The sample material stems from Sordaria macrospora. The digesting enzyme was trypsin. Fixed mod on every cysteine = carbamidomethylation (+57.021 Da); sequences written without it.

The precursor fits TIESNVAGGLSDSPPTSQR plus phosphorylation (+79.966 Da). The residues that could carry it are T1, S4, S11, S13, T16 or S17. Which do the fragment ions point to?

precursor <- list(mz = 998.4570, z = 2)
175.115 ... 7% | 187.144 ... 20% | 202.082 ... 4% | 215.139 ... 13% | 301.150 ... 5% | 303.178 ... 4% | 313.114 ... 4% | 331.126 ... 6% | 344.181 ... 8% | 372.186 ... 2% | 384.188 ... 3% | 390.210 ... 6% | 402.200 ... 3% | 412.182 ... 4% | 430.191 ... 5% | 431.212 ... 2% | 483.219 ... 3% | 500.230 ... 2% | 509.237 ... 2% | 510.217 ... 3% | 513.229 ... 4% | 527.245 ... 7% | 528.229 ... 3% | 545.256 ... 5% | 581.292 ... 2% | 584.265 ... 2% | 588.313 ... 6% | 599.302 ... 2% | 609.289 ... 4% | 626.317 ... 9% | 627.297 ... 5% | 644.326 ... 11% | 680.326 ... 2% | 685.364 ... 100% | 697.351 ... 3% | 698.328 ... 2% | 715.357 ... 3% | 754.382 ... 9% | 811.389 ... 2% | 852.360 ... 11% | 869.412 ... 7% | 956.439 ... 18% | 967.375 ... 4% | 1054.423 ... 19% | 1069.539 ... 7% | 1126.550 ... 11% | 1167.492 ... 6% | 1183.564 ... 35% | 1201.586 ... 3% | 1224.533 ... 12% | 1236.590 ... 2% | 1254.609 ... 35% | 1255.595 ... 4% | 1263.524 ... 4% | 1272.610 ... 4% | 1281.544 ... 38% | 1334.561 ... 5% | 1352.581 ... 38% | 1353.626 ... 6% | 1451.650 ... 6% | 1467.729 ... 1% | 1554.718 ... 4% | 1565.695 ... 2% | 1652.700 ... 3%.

Evidence: y7 at 852.360 and y8 at 967.375. Fits S13. Does not fit S11. The assignment to S13 agrees with y5 at 588.313 and y6 at 685.364, while the assignment to T16 does not. Supporting ion data: y3 at 390.210, y5 at 588.313 and y6 at 685.364. Fit: S13, not S17. site: S13 | peptide: TIESNVAGGLSDS(ph)PPTSQR.

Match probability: 99%
Peak labels: 187.14 a2; 202.08 int. SN; 215.14 b2; 301.15 int. SNV; 303.18 y2; 313.11 int. ESN-18; 331.13 int. ESN; 344.18 b3; 372.19 int. SNVA; 390.21 y3; 430.19 int. ESNV; 431.21 b4; 527.25 b5-18; 528.23 b5-17; 545.26 b5; 588.31 y5; 626.32 b6-18; 627.30 b6-17; 644.33 b6; 685.36 y6; 697.35 b7-18; 698.33 b7-17; 715.36 b7; 754.38 b8-18; 811.39 b9-18; 852.36 y7; 869.41 y8-98; 956.44 y9-98; 967.38 y8; 1054.42 y9; 1069.54 y10-98; 1126.55 b12-18; 1167.49 y10; 1183.56 y12-98; 1224.53 y11; 1254.61 y13-98; 1263.52 y12-18; 1281.54 y12; 1334.56 y13-18; 1352.58 y13; 1451.65 y14; 1467.73 y15-98; 1565.70 y15